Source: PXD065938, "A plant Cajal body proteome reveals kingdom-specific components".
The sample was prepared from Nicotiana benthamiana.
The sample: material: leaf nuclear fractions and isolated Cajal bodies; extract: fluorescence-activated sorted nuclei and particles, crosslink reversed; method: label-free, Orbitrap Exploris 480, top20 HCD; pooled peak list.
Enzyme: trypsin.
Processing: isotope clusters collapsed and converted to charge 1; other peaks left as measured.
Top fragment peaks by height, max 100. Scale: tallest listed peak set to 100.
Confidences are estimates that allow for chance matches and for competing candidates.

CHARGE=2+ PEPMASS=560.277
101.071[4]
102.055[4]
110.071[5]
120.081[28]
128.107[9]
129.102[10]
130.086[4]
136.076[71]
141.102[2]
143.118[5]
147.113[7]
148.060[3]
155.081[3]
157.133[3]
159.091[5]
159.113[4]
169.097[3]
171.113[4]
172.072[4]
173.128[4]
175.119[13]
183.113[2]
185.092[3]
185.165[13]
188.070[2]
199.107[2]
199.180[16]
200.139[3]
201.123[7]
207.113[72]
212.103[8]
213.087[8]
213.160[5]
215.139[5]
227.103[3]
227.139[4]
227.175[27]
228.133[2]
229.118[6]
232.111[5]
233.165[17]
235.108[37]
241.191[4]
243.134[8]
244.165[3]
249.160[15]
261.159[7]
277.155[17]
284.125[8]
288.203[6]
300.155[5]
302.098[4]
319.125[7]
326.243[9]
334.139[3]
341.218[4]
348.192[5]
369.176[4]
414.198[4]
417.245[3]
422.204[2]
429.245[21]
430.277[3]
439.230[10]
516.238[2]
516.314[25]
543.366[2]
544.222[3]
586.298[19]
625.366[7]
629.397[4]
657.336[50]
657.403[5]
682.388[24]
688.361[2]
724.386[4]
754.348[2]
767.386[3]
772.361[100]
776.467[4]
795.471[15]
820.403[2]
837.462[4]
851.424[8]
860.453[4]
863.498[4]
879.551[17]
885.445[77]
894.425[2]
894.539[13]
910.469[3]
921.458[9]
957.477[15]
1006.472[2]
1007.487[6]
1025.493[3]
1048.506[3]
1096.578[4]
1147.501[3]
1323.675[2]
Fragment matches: 120.081 (Imm-F), 136.076 (Imm-Y), 175.119 (y1), 201.123 (int. ID-CO), 207.113 (a2), 229.118 (int. ID), 235.108 (b2), 249.160 (int. YI-CO), 277.155 (int. YI), 300.155 (int. IDA), 334.139 (int. DAF), 348.192 (b3), 422.204 (y3-NH3), 439.230 (y3), 586.298 (y4), 657.336 (y5), 754.348 (y6-H2O), 772.361 (y6), 885.445 (y7), 1048.506 (y8)
Leading candidate: AYIDAFYTR
Confidence in the match: 0.99
Molecular formula: C53H74N12O15
Share of listed intensity explained: 52%
Backbone bonds with an ion: 7 of 8
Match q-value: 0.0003
Observed mass: 1118.539 Da